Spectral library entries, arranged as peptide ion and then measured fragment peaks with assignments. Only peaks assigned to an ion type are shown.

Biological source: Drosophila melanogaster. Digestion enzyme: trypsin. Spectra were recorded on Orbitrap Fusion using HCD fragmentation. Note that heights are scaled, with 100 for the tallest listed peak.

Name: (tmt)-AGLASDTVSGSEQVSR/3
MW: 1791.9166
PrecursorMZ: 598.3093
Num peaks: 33
175.1190 16 y1
189.0870 5 internal-DT-28
199.0713 12 internal-DT-18
203.0662 5 internal-SD
217.0819 7 internal-DT
230.1701 14 whole tag
240.0978 4 internal-EQ-18
245.1242 6 y2-17
258.1082 6 internal-EQ
262.1508 12 y2
301.2069 8 b1
345.1402 4 internal-SEQ
358.2285 18 b2
361.2191 9 y3
443.3176 15 a3
471.3125 59 b3
472.2515 5 y4-17
489.2777 21 y4
514.3547 7 a4
542.3497 60 b4
601.3870 4 a5
611.3712 9 b5-18
618.3204 10 y5
629.3817 24 b5
705.3526 15 y6
744.4088 90 b6
762.3737 43 y7
817.4618 8 a7
827.4461 41 b7-18
831.3958 11 y8-18
845.4567 32 b7
849.4059 100 y8
948.4744 11 y9
Certainty: very likely